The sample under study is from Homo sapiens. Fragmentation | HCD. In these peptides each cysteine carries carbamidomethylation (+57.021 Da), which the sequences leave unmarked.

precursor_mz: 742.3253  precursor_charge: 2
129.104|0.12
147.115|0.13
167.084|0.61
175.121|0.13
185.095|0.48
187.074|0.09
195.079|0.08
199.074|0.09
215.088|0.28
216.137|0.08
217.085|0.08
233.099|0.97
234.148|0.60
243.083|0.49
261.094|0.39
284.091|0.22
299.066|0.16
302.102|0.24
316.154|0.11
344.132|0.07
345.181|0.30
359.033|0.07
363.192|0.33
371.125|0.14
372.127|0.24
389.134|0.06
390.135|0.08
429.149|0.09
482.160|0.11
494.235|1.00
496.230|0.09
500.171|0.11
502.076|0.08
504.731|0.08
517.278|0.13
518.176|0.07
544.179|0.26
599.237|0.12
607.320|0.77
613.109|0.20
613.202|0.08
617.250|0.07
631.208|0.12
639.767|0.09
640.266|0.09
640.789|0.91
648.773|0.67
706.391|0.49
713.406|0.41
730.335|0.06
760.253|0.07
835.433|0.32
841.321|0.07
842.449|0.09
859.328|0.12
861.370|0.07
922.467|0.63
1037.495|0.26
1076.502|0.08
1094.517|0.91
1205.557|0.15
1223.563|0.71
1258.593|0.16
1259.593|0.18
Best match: EMEGDSEVIMESK (almost certain)
Theoretical neutral mass: 1482.6218 Da | Error: +9.6 ppm | Matched intensity: 64% | Source protein: Protein FAM177A1 (FAM177A1, Q8N128) | Precursor neutral mass: 1482.636 Da | Order not shown by the fragments: E1-M2
Ion assignments: 129.10 [y1-H2O+], 147.12 [y1+], 187.07 [int EG], 199.07 [int SE-H2O], 216.14 [y2-H2O+], 217.09 [int SE], 233.10 [a2+], 234.15 [y2+], 243.08 [b2-H2O+], 261.09 [b2+], 284.09 [int EGD-H2O], 302.10 [int EGD], 316.15 [int SEV], 345.18 [y3-H2O+], 363.19 [y3+], 372.13 [b3-H2O+], 389.13 [int EGDS], 390.14 [b3+], 429.15 [b4-H2O+], 494.24 [y4+], 544.18 [b5-H2O+], 607.32 [y5+], 631.21 [b6-H2O+], 706.39 [y6+], 760.25 [b7-H2O+], 835.43 [y7+], 859.33 [b8-H2O+], 922.47 [y8+], 1037.50 [y9+], 1076.50 [y10-H2O+], 1094.52 [y10+], 1205.56 [y11-H2O+], 1223.56 [y11+]